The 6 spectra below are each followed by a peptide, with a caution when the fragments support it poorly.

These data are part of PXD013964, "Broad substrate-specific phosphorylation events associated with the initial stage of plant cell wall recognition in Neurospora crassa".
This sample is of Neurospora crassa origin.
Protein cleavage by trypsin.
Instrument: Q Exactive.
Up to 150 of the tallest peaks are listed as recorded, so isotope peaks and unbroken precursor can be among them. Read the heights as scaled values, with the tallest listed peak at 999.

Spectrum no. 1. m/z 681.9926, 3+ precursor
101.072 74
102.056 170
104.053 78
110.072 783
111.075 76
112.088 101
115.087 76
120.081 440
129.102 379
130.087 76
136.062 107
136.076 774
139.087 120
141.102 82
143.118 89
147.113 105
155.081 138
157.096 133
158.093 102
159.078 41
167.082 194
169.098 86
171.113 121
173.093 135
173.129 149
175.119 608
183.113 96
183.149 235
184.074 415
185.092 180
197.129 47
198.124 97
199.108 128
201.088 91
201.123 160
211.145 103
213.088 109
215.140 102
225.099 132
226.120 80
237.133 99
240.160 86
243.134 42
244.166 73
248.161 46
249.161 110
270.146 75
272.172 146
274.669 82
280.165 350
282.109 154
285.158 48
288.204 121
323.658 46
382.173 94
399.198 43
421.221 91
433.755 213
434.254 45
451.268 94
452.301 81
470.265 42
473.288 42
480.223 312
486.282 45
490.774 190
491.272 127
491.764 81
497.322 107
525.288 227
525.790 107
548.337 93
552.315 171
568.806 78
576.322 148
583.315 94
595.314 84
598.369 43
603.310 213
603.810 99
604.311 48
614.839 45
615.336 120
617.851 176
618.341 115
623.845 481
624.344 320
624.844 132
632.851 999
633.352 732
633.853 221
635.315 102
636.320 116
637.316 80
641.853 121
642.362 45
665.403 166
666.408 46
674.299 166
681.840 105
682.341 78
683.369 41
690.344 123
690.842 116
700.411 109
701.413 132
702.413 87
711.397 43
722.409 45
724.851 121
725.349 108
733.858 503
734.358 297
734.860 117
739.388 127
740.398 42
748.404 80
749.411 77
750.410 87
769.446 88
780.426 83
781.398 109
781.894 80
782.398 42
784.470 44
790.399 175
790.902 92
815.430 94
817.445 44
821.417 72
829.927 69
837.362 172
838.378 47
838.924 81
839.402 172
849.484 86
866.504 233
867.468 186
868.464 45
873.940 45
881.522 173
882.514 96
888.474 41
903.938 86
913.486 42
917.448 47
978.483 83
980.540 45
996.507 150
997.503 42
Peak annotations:
m/z 175.12: y1 +R
m/z 480.22: y4 +SMS
m/z 690.34: y12++
m/z 733.86: y13++ +S
m/z 790.40: y14++ +L
m/z 838.92: y15++ +P
m/z 201.12: b2 +IS
m/z 158.09: y1-NH3
m/z 724.85: y13-H2O++
m/z 781.40: y14-H2O++
m/z 829.93: y15-H2O++
m/z 183.11: b2-H2O
m/z 270.15: b3-H3PO4
m/z 173.13: a2
m/z 104.05: M immonium
m/z 112.09: R-NH3 immonium
m/z 120.08: F immonium
m/z 690.84: y12++ isotope
m/z 725.35: y13-H2O++ isotope
m/z 734.36: y13++ isotope
m/z 734.86: y13++ 2nd isotope
m/z 781.89: y14-H2O++ isotope
m/z 782.40: y14-H2O++ 2nd isotope
m/z 790.90: y14++ isotope
Match: ISS[+79.9663]PLSSSPIRPFDSMSR
Conf.: fairly high

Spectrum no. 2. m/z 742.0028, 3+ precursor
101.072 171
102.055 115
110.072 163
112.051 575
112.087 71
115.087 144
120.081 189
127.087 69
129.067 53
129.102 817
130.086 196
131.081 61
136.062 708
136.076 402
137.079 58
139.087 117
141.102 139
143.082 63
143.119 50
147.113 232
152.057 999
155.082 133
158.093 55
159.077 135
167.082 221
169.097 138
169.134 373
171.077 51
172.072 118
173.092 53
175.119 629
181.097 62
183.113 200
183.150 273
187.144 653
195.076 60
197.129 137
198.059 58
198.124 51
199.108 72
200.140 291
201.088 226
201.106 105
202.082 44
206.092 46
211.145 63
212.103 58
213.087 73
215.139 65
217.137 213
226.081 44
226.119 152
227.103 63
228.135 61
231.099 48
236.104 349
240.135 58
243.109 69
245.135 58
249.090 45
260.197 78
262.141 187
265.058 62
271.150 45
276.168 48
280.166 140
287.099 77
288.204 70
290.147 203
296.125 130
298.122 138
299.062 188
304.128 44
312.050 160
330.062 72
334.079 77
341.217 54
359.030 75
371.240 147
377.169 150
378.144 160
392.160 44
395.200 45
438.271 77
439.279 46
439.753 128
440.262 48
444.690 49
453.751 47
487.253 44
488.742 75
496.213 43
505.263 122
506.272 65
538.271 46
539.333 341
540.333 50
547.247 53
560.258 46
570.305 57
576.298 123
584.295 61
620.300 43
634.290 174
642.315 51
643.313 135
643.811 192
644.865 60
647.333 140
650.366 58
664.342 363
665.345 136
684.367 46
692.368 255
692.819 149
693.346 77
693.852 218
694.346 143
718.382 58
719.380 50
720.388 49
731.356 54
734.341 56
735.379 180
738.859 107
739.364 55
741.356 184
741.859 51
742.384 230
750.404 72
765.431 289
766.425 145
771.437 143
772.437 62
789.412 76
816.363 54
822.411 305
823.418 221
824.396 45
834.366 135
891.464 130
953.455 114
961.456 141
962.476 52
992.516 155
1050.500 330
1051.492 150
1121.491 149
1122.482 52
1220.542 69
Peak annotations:
m/z 175.12: y1 +R
m/z 290.15: y2 +D
m/z 547.25: y5 +AAD
m/z 634.29: y6 +S
m/z 834.37: y8 +AE
m/z 1121.49: y11 +ASE
m/z 1220.54: y12 +V
m/z 271.15: b2 +RN
m/z 731.36: b13++
m/z 158.09: y1-NH3
m/z 816.36: y8-H2O
m/z 444.69: b7-NH3++
m/z 453.75: b8-H3PO4++
m/z 101.07: Q immonium
m/z 102.06: E immonium
m/z 112.09: R-NH3 immonium
Match: RNS[+79.9663]KQNPVVASEAESAADDR
Conf.: fairly high

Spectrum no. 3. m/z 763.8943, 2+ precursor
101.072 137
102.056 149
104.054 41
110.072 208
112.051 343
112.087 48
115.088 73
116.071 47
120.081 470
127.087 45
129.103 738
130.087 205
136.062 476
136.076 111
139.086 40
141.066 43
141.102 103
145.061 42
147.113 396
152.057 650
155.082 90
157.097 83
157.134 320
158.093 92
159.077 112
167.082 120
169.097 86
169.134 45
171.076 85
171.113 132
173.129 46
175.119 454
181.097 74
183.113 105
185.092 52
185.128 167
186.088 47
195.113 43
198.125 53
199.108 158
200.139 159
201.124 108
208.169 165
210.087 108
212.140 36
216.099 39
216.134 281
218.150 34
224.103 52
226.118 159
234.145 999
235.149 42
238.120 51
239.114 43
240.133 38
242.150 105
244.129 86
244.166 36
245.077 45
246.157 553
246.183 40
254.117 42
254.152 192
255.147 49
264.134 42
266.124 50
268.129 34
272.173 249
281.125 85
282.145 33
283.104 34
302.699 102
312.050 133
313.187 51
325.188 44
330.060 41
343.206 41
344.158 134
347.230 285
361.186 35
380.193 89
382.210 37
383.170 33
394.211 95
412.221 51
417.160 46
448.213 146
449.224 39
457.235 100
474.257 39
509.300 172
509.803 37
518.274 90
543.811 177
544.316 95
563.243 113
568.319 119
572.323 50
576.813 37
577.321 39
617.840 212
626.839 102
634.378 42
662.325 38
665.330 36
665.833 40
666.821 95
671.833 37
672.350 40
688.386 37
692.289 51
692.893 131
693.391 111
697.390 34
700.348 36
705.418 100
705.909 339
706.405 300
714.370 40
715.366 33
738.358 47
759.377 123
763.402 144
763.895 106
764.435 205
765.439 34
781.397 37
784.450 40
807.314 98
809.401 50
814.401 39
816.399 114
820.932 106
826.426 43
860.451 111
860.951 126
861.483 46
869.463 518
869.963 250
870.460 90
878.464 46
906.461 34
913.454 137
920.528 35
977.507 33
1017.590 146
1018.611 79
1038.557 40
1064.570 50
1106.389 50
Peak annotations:
m/z 147.11: y1 +K
m/z 234.15: y2 +S
m/z 347.23: y3 +I
m/z 634.38: y6 +TSV
m/z 705.42: y7 +A
m/z 1017.59: y10 +PSK
m/z 509.30: y10++
m/z 671.83: y13++ +GTS[+79.9663]
m/z 185.13: b2 +AL
m/z 242.15: b3 +G
m/z 129.10: y1-H2O
m/z 130.09: y1-NH3
m/z 216.13: y2-H2O
m/z 688.39: y7-NH3
m/z 543.81: y11-H3PO4++
m/z 325.19: b4-H2O
m/z 412.22: b5-H3PO4
m/z 157.13: a2
m/z 763.90: precursor++
m/z 313.19: internal-PSK
m/z 235.15: y2 isotope
m/z 509.80: y10++ isotope
m/z 544.32: y11-H3PO4++ isotope
Match: ALGTS[+79.9663]PSKATSVISK
Conf.: fairly high

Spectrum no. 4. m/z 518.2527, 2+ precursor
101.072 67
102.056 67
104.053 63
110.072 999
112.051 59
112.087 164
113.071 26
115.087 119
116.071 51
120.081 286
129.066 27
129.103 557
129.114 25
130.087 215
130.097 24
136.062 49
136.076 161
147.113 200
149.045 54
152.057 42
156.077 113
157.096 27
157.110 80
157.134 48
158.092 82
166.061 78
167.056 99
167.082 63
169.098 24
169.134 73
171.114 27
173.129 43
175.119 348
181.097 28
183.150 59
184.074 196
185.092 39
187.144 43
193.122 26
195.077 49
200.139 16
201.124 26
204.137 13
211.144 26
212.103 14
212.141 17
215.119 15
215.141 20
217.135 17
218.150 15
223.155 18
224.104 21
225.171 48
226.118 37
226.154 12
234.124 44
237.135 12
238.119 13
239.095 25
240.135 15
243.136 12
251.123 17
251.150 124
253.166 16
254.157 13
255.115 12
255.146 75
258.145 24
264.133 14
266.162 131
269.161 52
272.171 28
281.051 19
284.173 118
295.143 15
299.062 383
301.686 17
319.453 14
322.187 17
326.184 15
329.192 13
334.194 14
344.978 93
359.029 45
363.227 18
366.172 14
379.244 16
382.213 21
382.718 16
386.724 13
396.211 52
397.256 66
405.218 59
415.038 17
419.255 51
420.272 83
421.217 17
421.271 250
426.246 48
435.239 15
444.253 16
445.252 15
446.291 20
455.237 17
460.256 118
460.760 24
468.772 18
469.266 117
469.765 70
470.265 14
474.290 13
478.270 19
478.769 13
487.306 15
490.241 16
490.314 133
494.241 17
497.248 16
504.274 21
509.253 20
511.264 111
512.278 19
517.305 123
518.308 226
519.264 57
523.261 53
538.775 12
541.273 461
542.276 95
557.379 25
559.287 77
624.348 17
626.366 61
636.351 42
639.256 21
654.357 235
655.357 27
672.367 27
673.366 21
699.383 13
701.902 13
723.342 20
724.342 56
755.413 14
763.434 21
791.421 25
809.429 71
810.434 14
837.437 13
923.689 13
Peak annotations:
m/z 175.12: y1 +R
m/z 329.19: y3 +PG
m/z 426.25: y4 +P
m/z 200.14: b2 +KA
m/z 157.11: y1-H2O
m/z 158.09: y1-NH3
m/z 809.43: y9-H3PO4
m/z 405.22: y9-H3PO4++
m/z 253.17: b3-H2O
m/z 512.28: b6-H3PO4
m/z 382.21: b9-H3PO4++
m/z 469.27: precursor-H3PO4++
m/z 509.25: precursor-H2O++
m/z 112.09: R-NH3 immonium
m/z 129.11: R immonium
m/z 382.72: b9-H3PO4++ isotope
m/z 469.77: precursor-H3PO4++ isotope
m/z 470.27: precursor-H3PO4++ 2nd isotope
m/z 810.43: y9-H3PO4 isotope
Match: KAAS[+79.9663]TAPPGR
Conf.: low
Close rivals: KAAST[+79.9663]APPGR, very low; RIS[+79.9663]SDIHK, very low

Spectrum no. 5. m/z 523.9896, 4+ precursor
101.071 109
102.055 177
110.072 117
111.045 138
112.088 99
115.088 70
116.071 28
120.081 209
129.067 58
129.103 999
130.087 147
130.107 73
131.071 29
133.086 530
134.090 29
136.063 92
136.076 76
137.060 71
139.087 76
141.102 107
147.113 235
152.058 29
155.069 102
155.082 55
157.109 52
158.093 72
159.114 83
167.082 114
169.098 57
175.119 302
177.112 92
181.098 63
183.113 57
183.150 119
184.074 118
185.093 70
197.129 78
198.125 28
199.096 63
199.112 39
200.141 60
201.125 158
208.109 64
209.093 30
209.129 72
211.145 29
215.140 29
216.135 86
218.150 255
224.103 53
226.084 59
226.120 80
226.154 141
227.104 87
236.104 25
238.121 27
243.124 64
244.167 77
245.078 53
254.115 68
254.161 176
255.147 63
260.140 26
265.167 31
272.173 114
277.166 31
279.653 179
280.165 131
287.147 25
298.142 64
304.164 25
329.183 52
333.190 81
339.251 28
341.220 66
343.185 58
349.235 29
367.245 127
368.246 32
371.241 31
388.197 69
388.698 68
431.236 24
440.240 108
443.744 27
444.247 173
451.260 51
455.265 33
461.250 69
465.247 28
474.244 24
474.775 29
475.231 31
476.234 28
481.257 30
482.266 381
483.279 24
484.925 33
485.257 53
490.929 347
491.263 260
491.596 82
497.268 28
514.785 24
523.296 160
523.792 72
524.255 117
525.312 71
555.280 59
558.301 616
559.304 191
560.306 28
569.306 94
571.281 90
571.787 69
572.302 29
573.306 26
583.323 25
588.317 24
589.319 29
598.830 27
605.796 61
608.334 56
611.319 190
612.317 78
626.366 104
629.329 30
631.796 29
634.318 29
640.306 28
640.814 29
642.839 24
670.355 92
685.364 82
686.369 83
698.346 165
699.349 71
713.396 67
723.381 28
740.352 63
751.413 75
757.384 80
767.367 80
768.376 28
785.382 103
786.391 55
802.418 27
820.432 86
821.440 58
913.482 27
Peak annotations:
m/z 147.11: y1 +K
m/z 218.15: y2 +A
m/z 444.25: y4 +PE
m/z 572.30: y5 +Q
m/z 571.28: y10++
m/z 254.16: b2 +RP
m/z 367.25: b3 +L
m/z 482.27: b4 +D
m/z 611.32: b5 +E
m/z 698.35: b6 +S
m/z 785.38: b7 +S
m/z 129.10: y1-H2O
m/z 130.09: y1-NH3
m/z 200.14: y2-H2O
m/z 201.13: y2-NH3
m/z 329.18: y3-H2O
m/z 555.28: y5-NH3
m/z 605.80: y11-H3PO4++
m/z 349.24: b3-H2O
m/z 175.12: b3-H2O++
m/z 465.25: b4-NH3
m/z 767.37: b7-H2O
m/z 339.25: a3
m/z 583.32: a5
m/z 670.36: a6
m/z 757.38: a7
m/z 298.14: internal-PEA
m/z 101.07: Q immonium
m/z 102.06: E immonium
m/z 112.09: R-NH3 immonium
m/z 130.11: y1-H2O isotope
m/z 368.25: b3 isotope
m/z 571.79: y10++ isotope
m/z 612.32: b5 isotope
m/z 699.35: b6 isotope
m/z 768.38: b7-H2O isotope
m/z 786.39: b7 isotope
Match: RPLDESSS[+79.9663]PSRNDQPEAK
Conf.: fairly high

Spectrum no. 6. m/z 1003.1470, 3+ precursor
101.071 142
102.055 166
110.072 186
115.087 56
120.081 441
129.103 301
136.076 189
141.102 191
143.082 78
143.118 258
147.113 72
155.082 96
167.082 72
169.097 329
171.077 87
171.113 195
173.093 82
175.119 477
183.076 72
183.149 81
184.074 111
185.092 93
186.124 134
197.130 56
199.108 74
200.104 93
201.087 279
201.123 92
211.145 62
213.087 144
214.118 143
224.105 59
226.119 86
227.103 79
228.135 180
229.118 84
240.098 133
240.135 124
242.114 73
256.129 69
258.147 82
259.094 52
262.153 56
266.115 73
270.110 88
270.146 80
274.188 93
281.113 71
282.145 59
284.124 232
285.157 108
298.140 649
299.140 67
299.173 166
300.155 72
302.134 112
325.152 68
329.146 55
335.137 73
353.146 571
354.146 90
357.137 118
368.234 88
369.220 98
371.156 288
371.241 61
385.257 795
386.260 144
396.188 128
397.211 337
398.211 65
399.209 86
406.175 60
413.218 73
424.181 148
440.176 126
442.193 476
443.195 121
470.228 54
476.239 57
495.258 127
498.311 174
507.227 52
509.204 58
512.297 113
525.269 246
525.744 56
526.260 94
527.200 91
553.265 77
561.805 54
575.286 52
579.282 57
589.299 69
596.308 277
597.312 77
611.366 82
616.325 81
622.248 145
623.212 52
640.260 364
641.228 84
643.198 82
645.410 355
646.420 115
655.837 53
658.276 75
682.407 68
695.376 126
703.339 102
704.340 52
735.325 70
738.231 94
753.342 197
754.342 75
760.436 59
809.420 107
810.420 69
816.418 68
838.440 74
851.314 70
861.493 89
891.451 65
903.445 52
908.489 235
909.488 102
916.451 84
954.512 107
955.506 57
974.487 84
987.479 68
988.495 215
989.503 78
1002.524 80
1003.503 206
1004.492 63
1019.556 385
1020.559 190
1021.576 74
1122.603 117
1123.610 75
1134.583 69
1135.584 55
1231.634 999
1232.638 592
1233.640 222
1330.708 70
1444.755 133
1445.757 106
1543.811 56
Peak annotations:
m/z 175.12: y1 +R
m/z 385.26: y3 +PL
m/z 645.41: y5 +FI
m/z 760.44: y6 +D
m/z 861.49: y7 +T
m/z 1019.56: y9 +GT
m/z 1134.58: y10 +D
m/z 1231.63: y11 +P
m/z 616.33: y11++
m/z 1330.71: y12 +V
m/z 1444.76: y13 +N
m/z 1543.81: y14 +V
m/z 201.09: b2 +[+42.0106]-AS
m/z 302.13: b3 +T
m/z 641.23: b6 +S[+79.9663]AT
m/z 368.23: y3-NH3
m/z 183.08: b2-H2O
m/z 284.12: b3-H2O
m/z 371.16: b4-H3PO4
m/z 442.19: b5-H3PO4
m/z 623.21: b6-H2O
m/z 658.28: b7-H3PO4
m/z 738.23: b7-H2O
m/z 851.31: b8-H2O
m/z 173.09: a2
m/z 270.11: internal-PDG
m/z 282.15: internal-AEV-H2O
m/z 285.16: internal-AVN
m/z 298.14: internal-PAE
m/z 299.17: internal-VQA
m/z 300.16: internal-AEV
m/z 397.21: internal-DIPA
m/z 413.22: internal-QAVN
m/z 525.27: internal-PAEVQ
m/z 596.31: internal-PAEVQA
m/z 101.07: Q immonium
m/z 102.06: E immonium
m/z 120.08: F immonium
m/z 299.14: internal-PAE isotope
m/z 386.26: y3 isotope
m/z 398.21: internal-DIPA isotope
m/z 443.20: b5-H3PO4 isotope
m/z 597.31: internal-PAEVQA isotope
m/z 1020.56: y9 isotope
m/z 1135.58: y10 isotope
m/z 1232.64: y11 isotope
m/z 1233.64: y11 2nd isotope
m/z 1445.76: y13 isotope
Match: [+42.0106]-ASTS[+79.9663]ATDIPAEVQAVNVPDGTTDFIPLR
Conf.: medium
Close rivals: [+42.0106]-ASTSAT[+79.9663]DIPAEVQAVNVPDGTTDFIPLR, very low; [+42.0106]-AST[+79.9663]SATDIPAEVQAVNVPDGTTDFIPLR, very low
Too few site-determining ions to place the modification firmly.